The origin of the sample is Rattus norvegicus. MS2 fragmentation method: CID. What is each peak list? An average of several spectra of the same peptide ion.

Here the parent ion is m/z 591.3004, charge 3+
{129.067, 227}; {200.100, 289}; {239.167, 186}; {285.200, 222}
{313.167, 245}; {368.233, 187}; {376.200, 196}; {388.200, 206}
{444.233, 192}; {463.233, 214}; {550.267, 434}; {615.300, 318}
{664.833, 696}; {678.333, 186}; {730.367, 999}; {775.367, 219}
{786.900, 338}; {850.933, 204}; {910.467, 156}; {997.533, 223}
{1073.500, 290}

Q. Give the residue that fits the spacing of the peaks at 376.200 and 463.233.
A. The residue mass of serine (S) is 87.032, which matches the gap of 87.033.

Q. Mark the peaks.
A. 376.20 is y_4 | 463.23 is y_5 +S | 550.27 is y_6 +S | 678.33 is y_7 +Q | 775.37 is y_8 +P | 388.20 is y_8²⁺ | 1073.50 is y_11 +PNS | 615.30 is y_12²⁺ +R | 664.83 is y_13²⁺ +V | 730.37 is y_14²⁺ +M | 786.90 is y_15²⁺ +L | 850.93 is y_17²⁺ +GA | 129.07 is b_2 +AG | 200.10 is b_3 +A | 444.23 is b_5 +LM | 910.47 is b_9 | 997.53 is b_10 +S

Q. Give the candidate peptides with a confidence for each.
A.
  AGALMVRPNSPQSSGSGR [secure]

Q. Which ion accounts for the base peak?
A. The signal at m/z 730.367 is annotated y_14²⁺: the last 14 residues (MVRPNSPQSSGSGR), charge 2+.

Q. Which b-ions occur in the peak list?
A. b2, b3, b5, b9 and b10.

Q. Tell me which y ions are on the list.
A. y4, y5, y6, y7, y8, y11, y12, y13, y14, y15 and y17.